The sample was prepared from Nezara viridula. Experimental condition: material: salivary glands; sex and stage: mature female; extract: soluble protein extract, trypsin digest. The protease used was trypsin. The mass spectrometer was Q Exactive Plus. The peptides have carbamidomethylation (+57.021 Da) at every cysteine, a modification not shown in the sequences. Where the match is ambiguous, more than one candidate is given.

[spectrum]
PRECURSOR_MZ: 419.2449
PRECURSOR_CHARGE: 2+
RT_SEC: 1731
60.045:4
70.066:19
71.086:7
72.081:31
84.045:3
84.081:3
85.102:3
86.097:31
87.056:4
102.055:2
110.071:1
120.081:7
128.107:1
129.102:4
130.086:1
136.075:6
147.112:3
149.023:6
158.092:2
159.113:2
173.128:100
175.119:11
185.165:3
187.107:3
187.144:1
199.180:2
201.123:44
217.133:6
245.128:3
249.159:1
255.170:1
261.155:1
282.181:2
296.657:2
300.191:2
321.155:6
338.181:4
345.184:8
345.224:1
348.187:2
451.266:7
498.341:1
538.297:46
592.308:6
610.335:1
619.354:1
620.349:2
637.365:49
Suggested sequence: SLVSLYR (near certain)
Precursor error: -0.4 ppm | Matched intensity: 77% | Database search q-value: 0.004 | Organism: Nezara viridula | Measured neutral mass: 836.475 Da | Order not fixed by the main ion series: S1-L2
Interpreted peaks:
| m/z | ion |
|---|---|
| 175.12 | y1 +R |
| 338.18 | y2 +Y |
| 451.27 | y3 +L |
| 538.30 | y4 +S |
| 637.37 | y5 +V |
| 201.12 | b2 +SL |
| 300.19 | b3 +V |
| 158.09 | y1-NH3 |
| 321.16 | y2-NH3 |
| 619.35 | y5-H2O |
| 282.18 | b3-H2O |
| 60.05 | a1 |
| 173.13 | a2 |
| 159.11 | int VS-CO |
| 187.11 | int VS |
| 72.08 | imm V |
| 86.10 | imm L/I |
| 136.08 | imm Y |